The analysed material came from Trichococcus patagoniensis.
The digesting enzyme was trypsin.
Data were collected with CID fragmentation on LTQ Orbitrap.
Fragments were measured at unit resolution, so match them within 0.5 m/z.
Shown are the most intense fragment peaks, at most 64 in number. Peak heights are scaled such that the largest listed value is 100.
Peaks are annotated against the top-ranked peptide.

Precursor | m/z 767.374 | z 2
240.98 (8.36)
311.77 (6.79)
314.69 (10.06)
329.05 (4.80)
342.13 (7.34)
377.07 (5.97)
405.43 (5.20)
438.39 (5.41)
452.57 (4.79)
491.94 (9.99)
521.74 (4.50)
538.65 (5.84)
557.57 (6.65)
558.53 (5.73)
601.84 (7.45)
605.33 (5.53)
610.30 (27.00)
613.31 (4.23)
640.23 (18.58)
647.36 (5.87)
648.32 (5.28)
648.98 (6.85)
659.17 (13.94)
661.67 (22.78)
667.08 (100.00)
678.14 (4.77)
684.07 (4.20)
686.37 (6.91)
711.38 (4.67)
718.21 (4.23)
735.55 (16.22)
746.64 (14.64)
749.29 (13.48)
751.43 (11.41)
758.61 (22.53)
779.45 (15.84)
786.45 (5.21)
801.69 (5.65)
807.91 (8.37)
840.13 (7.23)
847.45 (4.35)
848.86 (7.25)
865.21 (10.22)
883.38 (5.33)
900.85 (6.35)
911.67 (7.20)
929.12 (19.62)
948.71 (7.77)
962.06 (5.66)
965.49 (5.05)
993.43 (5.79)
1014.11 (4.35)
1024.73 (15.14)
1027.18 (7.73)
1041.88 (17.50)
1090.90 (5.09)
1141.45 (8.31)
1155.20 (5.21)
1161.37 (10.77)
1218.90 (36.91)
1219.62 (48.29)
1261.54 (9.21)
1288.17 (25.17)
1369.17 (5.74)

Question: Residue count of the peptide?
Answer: It has 13 residues.

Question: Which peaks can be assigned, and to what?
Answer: 377.07 y3 +MVK; 491.94 y4 +D; 718.21 y6 +LI; 865.21 y7 +M(+15.99); 993.43 y8 +Q; 1219.62 y10 +PE; 610.30 y10 2+; 667.08 y11 2+ +N; 314.69 b3 +AEN; 929.12 b8; 1288.17 b11 +IDM

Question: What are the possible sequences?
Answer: AENPEQM(+15.99)LIDMVK (prob. 99%)

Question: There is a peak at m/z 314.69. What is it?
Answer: The signal at m/z 314.69 is annotated b3: the first 3 residues (AEN), charge 1+.